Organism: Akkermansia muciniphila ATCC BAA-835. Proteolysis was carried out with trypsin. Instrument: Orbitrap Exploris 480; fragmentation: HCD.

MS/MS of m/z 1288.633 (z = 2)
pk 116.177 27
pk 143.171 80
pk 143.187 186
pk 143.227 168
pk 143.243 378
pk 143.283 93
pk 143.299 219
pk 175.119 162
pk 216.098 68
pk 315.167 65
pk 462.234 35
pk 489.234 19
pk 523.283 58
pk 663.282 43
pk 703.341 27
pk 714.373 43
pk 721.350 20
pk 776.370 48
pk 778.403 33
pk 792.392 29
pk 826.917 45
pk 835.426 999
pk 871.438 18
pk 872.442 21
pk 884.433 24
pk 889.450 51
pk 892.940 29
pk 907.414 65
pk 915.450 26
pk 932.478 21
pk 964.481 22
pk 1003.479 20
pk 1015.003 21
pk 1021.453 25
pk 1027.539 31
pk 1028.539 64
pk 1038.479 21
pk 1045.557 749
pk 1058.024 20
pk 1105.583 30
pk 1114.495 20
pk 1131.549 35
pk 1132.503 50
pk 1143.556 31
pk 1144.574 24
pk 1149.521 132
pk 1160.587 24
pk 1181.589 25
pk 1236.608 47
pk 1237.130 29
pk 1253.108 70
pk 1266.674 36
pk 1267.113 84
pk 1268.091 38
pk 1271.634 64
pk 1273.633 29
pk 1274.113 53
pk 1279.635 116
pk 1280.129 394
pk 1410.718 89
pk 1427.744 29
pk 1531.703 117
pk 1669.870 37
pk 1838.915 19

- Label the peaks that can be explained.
  175.119,y1
489.234,y4
663.282,y5
776.370,y6
932.478,y7
1045.557,y8
1160.587,y9
1427.744,y12
714.373,y12^2
778.403,y13^2
835.426,y14^2
892.940,y15^2
1058.024,y19^2
1131.549,y20^2
216.098,b2
315.167,b3
462.234,b4
721.350,b7
792.392,b8
907.414,b9
1021.453,b10
1149.521,b11
1531.703,b15
915.450,y7-17
1027.539,y8-18
1028.539,y8-17
1143.556,y9-17
1410.718,y12-17
826.917,y14-17^2
884.433,y15-17^2
1236.608,y22-17^2
703.341,b7-18
1132.503,b11-17
1279.635,precursor-18^2
1280.129,precursor-17^2

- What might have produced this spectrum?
  - SQVFSTAADNQPAVDIRIC[+71.0371]QGER (90%)

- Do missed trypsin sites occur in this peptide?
  Missed after R17; count 1.

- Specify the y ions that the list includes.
  y1, y4, y5, y6, y7, y8, y9, y12, y13, y14, y15, y19 and y20.

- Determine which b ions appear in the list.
  b2, b3, b4, b7, b8, b9, b10, b11 and b15.

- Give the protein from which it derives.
  Chaperone protein DnaK (dnaK, B2UKV6), residues 420 to 442.